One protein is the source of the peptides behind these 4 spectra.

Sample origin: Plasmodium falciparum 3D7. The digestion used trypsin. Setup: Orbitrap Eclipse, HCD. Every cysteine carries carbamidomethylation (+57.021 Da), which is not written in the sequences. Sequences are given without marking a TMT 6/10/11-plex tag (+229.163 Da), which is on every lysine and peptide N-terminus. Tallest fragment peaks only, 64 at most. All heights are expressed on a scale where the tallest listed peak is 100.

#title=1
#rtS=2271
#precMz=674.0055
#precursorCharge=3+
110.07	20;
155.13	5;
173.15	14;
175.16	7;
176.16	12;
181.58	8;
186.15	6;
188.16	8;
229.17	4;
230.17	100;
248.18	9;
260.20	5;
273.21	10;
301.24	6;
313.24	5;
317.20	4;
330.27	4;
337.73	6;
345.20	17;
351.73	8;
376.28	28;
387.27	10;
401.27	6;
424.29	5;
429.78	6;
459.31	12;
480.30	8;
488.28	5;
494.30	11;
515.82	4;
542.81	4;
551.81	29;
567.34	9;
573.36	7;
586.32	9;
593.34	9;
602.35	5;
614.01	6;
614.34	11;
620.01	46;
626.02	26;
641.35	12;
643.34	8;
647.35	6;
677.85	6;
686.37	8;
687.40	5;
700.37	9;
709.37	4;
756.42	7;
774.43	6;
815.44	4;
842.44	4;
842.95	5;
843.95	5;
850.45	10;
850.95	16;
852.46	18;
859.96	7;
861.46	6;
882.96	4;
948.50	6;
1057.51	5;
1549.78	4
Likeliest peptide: DKVGEDS[Phospho]NNM[Oxidation]K, confident, 99%
Fragment matches: y1 +K at 376.28; b1 +D at 345.20; b2 2+ +K at 351.73; b3 2+ +V at 401.27; b4 2+ +G at 429.78; b5 2+ +E at 494.30; b6 2+ +D at 551.81; y2-CH4SO at 459.31; y3-CH4SO at 573.36; y4-CH4SO at 687.40; b6-H2O 2+ at 542.81; b7-H3PO4 2+ at 586.32; b8-H3PO4 2+ at 643.34; b9-H3PO4 2+ at 700.37; a1 at 317.20; precursor-H3PO4 3+ at 641.35; tag ion at 230.17

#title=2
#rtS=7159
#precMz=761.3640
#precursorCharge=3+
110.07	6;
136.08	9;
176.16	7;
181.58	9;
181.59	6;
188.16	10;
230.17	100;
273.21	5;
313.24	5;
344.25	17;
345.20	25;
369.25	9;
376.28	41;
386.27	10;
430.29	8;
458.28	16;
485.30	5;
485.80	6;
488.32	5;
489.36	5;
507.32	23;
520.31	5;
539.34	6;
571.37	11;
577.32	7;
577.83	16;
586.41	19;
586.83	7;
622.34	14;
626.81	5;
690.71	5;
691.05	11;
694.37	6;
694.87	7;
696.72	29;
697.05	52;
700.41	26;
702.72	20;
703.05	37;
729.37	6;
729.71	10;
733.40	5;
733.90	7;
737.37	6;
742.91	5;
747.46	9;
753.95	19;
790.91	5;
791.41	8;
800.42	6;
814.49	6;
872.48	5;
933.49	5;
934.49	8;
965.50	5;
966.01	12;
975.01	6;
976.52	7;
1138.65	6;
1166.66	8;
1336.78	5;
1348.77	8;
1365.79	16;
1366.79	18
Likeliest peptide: DIIEIRS[Phospho]DLT[Phospho]DDMK, confident, 99%
Fragment matches: y1 +K at 376.28; y2 +M at 507.32; y3 +D at 622.34; y4 +D at 737.37; b1 +D at 345.20; b2 +I at 458.28; b3 +I at 571.37; b4 +E at 700.41; b6 2+ +IR at 485.30; y6-H3PO4 at 933.49; b8-H3PO4 2+ at 577.32; a2 at 430.29; tag ion at 230.17; b6 2+ isotope at 485.80

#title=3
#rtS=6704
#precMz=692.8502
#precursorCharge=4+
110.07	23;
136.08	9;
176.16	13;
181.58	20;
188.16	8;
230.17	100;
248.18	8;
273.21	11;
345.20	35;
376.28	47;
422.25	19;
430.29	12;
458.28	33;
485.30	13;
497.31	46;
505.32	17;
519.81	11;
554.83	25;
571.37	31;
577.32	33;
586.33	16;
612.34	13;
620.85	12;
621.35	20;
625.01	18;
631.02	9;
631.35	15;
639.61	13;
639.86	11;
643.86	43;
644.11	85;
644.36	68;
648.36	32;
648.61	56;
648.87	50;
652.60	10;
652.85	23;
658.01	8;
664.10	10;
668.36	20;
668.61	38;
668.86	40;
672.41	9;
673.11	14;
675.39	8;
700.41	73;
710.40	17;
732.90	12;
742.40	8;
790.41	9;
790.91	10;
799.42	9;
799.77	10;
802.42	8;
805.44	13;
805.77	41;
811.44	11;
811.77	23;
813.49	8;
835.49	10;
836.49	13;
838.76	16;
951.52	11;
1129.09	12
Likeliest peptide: DIIEIRS[Phospho]DLT[Phospho]DDMKEK, confident, 99%
Fragment matches: y1 +K at 376.28; y2 +E at 505.32; y4 2+ +MK at 497.31; y5 2+ +D at 554.83; y6 2+ +D at 612.34; b1 +D at 345.20; b2 +I at 458.28; b3 +I at 571.37; b4 +E at 700.41; b5 +I at 813.49; b6 2+ +R at 485.30; y8-H3PO4 2+ at 710.40; b7-H3PO4 2+ at 519.81; b8-H3PO4 2+ at 577.32; a2 at 430.29; a4 at 672.41; precursor-H3PO4 4+ at 668.36; tag ion at 230.17; precursor-H3PO4 4+ isotope at 668.61; precursor-H3PO4 4+ 2nd isotope at 668.86

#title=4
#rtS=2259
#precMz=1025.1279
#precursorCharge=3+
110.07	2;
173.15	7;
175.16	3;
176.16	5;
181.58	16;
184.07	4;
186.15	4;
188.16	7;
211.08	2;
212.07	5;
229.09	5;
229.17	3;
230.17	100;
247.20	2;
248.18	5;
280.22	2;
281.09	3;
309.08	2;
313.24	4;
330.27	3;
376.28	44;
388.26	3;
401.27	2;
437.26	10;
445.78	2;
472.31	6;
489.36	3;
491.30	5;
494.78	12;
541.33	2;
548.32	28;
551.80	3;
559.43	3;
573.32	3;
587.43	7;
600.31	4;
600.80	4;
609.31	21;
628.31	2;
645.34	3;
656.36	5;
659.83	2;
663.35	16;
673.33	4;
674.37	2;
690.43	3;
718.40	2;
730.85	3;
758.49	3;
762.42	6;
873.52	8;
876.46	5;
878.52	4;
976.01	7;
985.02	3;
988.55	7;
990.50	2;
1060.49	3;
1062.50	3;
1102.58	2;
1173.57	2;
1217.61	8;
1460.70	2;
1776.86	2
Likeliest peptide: KGNDDNDENNNNS[Phospho]NNNVDGDK, confident, 99%
Fragment matches: y1 +K at 376.28; y2 +D at 491.30; y3 +G at 548.32; y4 +D at 663.35; y5 +V at 762.42; y6 +N at 876.46; y7 +N at 990.50; b1 +K at 587.43; b3 +GN at 758.49; b4 +D at 873.52; b4 2+ at 437.26; b5 +D at 988.55; b5 2+ at 494.78; b6 +N at 1102.58; b6 2+ at 551.80; b7 +D at 1217.61; b7 2+ at 609.31; b9 +EN at 1460.70; b9 2+ at 730.85; y4-H2O at 645.34; y9-H3PO4 at 1173.57; b7-H2O 2+ at 600.31; b7-NH3 2+ at 600.80; a1 at 559.43; int NN at 229.09; tag ion at 230.17

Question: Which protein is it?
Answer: SNF2 helicase, putative (PF3D7_0624600, C6KT82).